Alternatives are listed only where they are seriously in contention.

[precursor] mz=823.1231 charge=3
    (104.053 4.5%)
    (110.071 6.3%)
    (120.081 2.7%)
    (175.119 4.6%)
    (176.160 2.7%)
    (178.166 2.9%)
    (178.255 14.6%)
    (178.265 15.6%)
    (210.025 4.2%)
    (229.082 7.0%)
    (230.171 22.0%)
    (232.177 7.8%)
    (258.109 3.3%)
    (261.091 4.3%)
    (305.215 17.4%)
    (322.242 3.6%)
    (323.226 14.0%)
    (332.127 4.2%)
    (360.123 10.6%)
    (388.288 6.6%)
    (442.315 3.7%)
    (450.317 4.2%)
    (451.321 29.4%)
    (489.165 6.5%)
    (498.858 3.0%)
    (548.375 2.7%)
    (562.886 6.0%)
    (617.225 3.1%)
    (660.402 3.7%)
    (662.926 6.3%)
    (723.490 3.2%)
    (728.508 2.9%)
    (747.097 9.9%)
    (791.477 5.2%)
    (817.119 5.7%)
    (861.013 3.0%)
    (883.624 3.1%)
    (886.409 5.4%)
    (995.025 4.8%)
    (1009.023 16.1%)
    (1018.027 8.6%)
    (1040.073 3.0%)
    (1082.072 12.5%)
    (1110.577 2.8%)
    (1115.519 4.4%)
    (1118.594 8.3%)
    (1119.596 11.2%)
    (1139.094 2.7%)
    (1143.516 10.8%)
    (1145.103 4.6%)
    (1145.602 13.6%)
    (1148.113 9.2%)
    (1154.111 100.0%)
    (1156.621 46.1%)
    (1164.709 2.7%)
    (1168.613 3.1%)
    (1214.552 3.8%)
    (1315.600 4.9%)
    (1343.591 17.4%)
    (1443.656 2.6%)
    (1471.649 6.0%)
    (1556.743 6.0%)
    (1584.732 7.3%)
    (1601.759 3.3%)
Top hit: (+42.01)-GEMEQLRQEAEQLK(+304.21)K(+304.21) (prob. 99%)
Modifications: acetylation on the N-terminus, a TMTpro tag on K14 and a TMTpro tag on K15; Elemental formula: C93[13C]14H181N25[15N]4O34S; Theoretical neutral mass: 2466.3398 Da; Precursor mass error: +3.1 ppm; Explained intensity: 37%; Protein's organism: Mus musculus; Precursor neutral mass: 2466.347 Da
Peaks accounted for: 104.053: M immonium | 229.082: b2+ | 305.215: intact tag | 332.127: a3+ | 360.123: b3+ | 442.315: y2++ | 451.321: y1+ | 489.165: b4+ | 498.858: y3++ | 562.886: y4++ | 617.225: b5+ | 662.926: y6++ | 747.097: y13+++ | 791.477: y8++ | 817.119: parent-H2O+++ | 861.013: y9-NH3++ | 883.624: y2+ | 886.409: b7+ | 1009.023: b14++ | 1115.519: a9+ | 1143.516: b9+ | 1214.552: b10+ | 1315.600: a11+ | 1343.591: b11+ | 1443.656: a12+ | 1471.649: b12+ | 1556.743: a13+ | 1584.732: b13+

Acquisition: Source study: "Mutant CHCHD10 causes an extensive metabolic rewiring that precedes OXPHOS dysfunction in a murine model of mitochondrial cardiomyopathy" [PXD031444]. Material from Mus musculus was analysed. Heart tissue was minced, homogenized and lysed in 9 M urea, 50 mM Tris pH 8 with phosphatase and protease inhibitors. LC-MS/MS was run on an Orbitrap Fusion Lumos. Enzyme: trypsin. These are HCD spectra acquired on Orbitrap Fusion Lumos.